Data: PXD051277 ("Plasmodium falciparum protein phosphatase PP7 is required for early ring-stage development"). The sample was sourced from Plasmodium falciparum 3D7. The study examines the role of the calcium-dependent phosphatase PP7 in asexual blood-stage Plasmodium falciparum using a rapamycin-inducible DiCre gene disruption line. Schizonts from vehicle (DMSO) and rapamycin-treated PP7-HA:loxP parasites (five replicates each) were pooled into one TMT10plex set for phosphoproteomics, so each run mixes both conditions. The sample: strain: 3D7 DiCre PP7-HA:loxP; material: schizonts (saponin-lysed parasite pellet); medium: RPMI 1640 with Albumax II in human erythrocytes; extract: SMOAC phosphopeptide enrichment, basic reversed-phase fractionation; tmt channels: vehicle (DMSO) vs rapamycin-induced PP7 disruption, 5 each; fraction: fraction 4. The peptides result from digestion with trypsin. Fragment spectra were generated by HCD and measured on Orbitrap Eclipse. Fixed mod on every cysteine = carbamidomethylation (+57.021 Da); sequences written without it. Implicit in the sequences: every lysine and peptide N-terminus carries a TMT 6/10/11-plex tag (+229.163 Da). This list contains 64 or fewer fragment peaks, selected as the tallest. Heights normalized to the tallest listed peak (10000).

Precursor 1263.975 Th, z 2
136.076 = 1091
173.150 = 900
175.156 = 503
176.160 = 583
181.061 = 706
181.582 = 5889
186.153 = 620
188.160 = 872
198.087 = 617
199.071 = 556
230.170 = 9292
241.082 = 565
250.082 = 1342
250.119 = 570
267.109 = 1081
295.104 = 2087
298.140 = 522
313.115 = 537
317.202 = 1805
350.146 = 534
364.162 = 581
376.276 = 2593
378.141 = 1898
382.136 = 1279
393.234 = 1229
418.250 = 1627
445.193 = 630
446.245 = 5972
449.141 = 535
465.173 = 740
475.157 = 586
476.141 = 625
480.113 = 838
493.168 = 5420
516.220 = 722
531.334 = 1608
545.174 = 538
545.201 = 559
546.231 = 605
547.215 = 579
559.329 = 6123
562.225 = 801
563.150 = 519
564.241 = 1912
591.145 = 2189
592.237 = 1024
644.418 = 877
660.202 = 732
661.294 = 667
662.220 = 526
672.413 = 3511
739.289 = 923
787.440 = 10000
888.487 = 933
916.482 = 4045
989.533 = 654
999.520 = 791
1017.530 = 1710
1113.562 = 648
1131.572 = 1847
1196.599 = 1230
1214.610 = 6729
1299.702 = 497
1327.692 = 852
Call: SELLDETNT(+79.97)IPT(+79.97)S(+79.97)NT(+79.97)DVE
Match confidence: 95%
PTMs: phosphorylation on T9, phosphorylation on T12, phosphorylation on S13 and phosphorylation on T15
Chemical formula: C89[13C]4H156N21[15N]O51P4
Monoisotopic mass: 2525.9345 Da
Matched intensity: 57%
Backbone bonds with an ion: 8 of 17
Source protein: Chromatin assembly factor 1 protein WD40 domain, putative (PF3D7_0110700, Q8I238)
Location: 429-446
Stretches of unproven order: T9-E18
Explained peaks: 230.170 -> tag ion; 267.109 -> int T(+79.97)I-28; 295.104 -> int T(+79.97)I; 317.202 -> b1; 418.250 -> a2; 445.193 -> y4-98; 446.245 -> b2; 531.334 -> a3; 559.329 -> b3; 644.418 -> a4; 672.413 -> b4; 787.440 -> b5; 888.487 -> a6; 916.482 -> b6; 989.533 -> a7; 999.520 -> b7-18; 1017.530 -> b7; 1113.562 -> b8-18; 1131.572 -> b8; 1214.610 -> b9-98; 1327.692 -> b10-98